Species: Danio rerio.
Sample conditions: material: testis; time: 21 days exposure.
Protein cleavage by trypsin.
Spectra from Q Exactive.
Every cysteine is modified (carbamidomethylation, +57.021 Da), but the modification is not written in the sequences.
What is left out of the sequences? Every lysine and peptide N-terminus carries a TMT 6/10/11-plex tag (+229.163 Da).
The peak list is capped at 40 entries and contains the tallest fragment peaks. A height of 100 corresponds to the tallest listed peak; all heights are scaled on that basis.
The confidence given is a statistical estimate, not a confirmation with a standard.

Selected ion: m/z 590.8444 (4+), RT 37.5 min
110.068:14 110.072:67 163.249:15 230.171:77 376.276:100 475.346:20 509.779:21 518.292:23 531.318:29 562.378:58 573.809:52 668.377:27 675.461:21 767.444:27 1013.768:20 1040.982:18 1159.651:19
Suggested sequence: GLMHVHNQLVEPTLSVK
Confidence: fairly confident
Elemental formula: C100[13C]8H180N26[15N]2O28S | Calculated monoisotopic mass: 2359.3452 Da | Backbone bonds with an ion: 9 of 16 | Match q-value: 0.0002 | Protein match: Glucosamine-6-phosphate isomerase (gnpda2, E7F0E2) | Species: Danio rerio | Stretches of unproven order: G1-M3, H6-N7, L9-T13
Interpreted peaks: 376.276 = y1+; 230.171 = cleaved tag; 110.072 = imm(H); 562.378 = y3+; 573.809 = b8++; 531.318 = b3+; 668.377 = b4+; 767.444 = b5+; 509.779 = b7++; 675.461 = y4+; 475.346 = y2+